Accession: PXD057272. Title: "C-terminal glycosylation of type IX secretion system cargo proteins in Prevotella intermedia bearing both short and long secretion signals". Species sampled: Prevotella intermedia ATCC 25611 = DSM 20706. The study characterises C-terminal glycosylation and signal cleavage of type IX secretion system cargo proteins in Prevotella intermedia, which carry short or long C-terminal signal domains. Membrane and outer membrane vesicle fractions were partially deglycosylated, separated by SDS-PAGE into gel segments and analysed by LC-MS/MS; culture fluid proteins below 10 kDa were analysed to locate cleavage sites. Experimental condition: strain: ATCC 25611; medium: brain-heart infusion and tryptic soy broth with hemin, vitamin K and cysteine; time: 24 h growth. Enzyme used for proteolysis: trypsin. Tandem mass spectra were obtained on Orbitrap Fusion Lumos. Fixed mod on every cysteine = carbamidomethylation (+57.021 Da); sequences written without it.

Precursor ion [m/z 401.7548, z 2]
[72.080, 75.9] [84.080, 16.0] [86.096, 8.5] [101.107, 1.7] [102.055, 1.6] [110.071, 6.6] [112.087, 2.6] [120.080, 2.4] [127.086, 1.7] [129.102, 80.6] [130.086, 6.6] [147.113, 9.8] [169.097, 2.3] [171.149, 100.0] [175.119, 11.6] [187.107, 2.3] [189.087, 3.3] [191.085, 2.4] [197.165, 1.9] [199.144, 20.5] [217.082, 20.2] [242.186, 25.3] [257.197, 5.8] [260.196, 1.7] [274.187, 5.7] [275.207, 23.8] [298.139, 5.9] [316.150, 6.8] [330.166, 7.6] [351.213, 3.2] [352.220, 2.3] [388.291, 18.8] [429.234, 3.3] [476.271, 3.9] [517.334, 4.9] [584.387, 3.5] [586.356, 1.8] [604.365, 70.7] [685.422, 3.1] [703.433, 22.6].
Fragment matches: {"a2": 171.149, "y1-H2O": 129.102, "imm. V": 72.080, "y5": 604.365, "int LK": 242.186, "y2": 275.207, "y6": 703.433, "b2": 199.144, "int SE": 217.082, "y3": 388.291, "imm. K-NH3": 84.080, "y1": 147.113, "imm. L/I": 86.096, "int SEL": 330.166, "int VSE": 316.150, "y1-NH3": 130.086, "int VSE-H2O": 298.139, "y2-H2O": 257.197, "y4": 517.334, "int VSEL": 429.234, "int SE-CO": 189.087, "y6-H2O": 685.422, "int VS-H2O": 169.097, "y6++": 352.220, "int VS": 187.107, "y5-H2O": 586.356, "imm. K": 101.107, "imm. E": 102.055}
Peptide call: VVSELKK
Confidence: secure, 99%
PTMs: none
Molecular formula: C36H67N9O11
Theoretical neutral mass: 801.4960 Da
Precursor mass error: -1.2 ppm
Bonds covered: 6 of 6
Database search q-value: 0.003
Precursor neutral mass: 801.495 Da